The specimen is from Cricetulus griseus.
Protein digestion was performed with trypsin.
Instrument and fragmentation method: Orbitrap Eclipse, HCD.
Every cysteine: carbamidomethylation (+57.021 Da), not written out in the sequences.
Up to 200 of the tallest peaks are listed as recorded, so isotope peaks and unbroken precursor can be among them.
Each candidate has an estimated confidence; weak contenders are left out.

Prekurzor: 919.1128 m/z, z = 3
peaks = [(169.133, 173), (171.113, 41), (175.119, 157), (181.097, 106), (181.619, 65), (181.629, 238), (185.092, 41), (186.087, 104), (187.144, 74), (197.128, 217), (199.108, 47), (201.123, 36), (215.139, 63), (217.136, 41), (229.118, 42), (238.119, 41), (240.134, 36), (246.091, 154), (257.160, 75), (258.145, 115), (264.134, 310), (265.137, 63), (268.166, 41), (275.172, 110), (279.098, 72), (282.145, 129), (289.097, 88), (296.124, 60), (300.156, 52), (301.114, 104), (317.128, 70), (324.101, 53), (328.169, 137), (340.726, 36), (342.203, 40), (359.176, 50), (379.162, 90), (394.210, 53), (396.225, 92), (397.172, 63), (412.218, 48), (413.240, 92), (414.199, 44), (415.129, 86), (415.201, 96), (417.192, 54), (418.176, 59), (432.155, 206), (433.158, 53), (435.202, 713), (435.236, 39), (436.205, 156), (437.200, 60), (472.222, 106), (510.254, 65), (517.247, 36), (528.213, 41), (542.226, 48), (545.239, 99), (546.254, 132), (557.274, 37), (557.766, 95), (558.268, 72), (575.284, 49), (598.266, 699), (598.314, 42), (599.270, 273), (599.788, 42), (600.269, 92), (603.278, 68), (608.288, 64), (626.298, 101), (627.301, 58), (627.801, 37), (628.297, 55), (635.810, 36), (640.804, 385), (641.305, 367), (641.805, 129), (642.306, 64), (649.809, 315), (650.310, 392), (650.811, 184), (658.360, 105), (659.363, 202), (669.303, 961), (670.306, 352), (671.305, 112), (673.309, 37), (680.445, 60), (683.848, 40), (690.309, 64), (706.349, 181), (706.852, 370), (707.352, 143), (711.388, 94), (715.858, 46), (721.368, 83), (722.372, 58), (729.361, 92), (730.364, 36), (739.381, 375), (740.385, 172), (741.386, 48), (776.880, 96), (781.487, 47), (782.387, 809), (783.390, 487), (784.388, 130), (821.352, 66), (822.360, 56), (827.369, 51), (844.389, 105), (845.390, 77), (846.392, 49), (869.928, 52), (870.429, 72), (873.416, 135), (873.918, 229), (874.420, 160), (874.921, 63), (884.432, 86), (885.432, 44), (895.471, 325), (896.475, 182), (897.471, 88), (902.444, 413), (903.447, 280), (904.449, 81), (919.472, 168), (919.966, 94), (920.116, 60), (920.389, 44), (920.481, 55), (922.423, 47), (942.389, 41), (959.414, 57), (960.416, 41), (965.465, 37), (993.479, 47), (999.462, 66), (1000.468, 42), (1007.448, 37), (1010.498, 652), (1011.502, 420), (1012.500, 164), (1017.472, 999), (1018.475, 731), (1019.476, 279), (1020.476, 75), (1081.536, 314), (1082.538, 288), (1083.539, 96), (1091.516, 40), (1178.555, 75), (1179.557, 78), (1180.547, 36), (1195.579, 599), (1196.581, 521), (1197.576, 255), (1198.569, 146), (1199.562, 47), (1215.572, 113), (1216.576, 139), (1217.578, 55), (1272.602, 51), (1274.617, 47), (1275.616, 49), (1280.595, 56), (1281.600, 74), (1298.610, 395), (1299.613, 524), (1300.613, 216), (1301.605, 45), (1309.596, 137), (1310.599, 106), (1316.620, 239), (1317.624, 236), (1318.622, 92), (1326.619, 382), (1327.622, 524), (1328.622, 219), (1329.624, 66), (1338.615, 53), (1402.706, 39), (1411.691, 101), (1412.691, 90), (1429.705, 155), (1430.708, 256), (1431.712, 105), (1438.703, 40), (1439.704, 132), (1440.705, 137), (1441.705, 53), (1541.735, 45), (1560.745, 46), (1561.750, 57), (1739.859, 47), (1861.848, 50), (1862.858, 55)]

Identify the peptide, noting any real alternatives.
1. PVMSGPGLYDPTTIMNADILAYCQK (0.99)

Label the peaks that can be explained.
169.133 a2 | 171.113 GL internal | 181.097 PT-H2O internal | 186.087 NA internal | 187.144 TI-CO internal | 197.128 b2 | 199.108 PT internal | 201.123 DI-CO internal | 215.139 TI internal | 229.118 DI internal | 246.091 MN internal | 257.160 y2-H2O | 258.145 y2-NH3 | 268.166 PGL internal | 275.172 y2 | 279.098 YD internal | 282.145 PTT-H2O internal | 289.097 CQ internal | 300.156 PTT internal | 301.114 NAD internal | 317.128 MNA internal | 324.101 YC internal | 328.169 b3 | 342.203 DIL internal | 359.176 IMN internal | 413.240 PTTI internal | 414.199 NADI internal | 415.201 b4 | 417.192 y3-H2O | 418.176 y3-NH3 | 432.155 MNAD internal | 433.158 MNAD internal M+1 | 435.202 y3 | 436.205 y3 M+1 | 472.222 b5 | 546.254 PGLYD internal | 598.266 y4 | 599.270 y4 M+1 | 600.269 y4 M+2 | 608.288 b7-H2O | 626.298 b7 | 627.301 b7 M+1 | 669.303 y5 | 670.306 y5 M+1 | 671.305 y5 M+2 | 711.388 a8 | 721.368 b8-H2O | 722.372 b8-H2O M+1 | 739.381 b8 | 740.385 b8 M+1 | 741.386 b8 M+2 | 782.387 y6 | 783.390 y6 M+1 | 784.388 y6 M+2 | 869.928 y15^2 | 870.429 y15^2 M+1 | 884.432 b9-H2O | 885.432 b9-H2O M+1 | 895.471 y7 | 896.475 y7 M+1 | 897.471 y7 M+2 | 902.444 b9 | 903.447 b9 M+1 | 904.449 b9 M+2 | 993.479 y8-NH3 | 999.462 b10-H2O | 1000.468 b10-H2O M+1 | 1010.498 y8 | 1011.502 y8 M+1 | 1012.500 y8 M+2 | 1017.472 b10 | 1018.475 b10 M+1 | 1019.476 b10 M+2 | 1020.476 b10 M+3 | 1081.536 y9 | 1082.538 y9 M+1 | 1083.539 y9 M+2 | 1178.555 y10-NH3 | 1179.557 y10-NH3 M+1 | 1195.579 y10 | 1196.581 y10 M+1 | 1197.576 y10 M+2 | 1198.569 y10 M+3 | 1215.572 b12 | 1216.576 b12 M+1 | 1217.578 b12 M+2 | 1298.610 b13-H2O | 1299.613 b13-H2O M+1 | 1300.613 b13-H2O M+2 | 1309.596 y11-NH3 | 1310.599 y11-NH3 M+1 | 1316.620 b13 | 1317.624 b13 M+1 | 1318.622 b13 M+2 | 1326.619 y11 | 1327.622 y11 M+1 | 1328.622 y11 M+2 | 1329.624 y11 M+3 | 1411.691 b14-H2O | 1412.691 b14-H2O M+1 | 1429.705 b14 | 1430.708 b14 M+1 | 1431.712 b14 M+2 | 1439.704 y12 | 1440.705 y12 M+1 | 1441.705 y12 M+2 | 1560.745 b15 | 1561.750 b15 M+1

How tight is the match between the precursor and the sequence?
The error is +3.6 ppm relative to the theoretical m/z of 919.1095.

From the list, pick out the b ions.
b2, b3, b4, b5, b7, b8, b9, b10, b12, b13, b14 and b15.

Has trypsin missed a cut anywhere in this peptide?
Zero.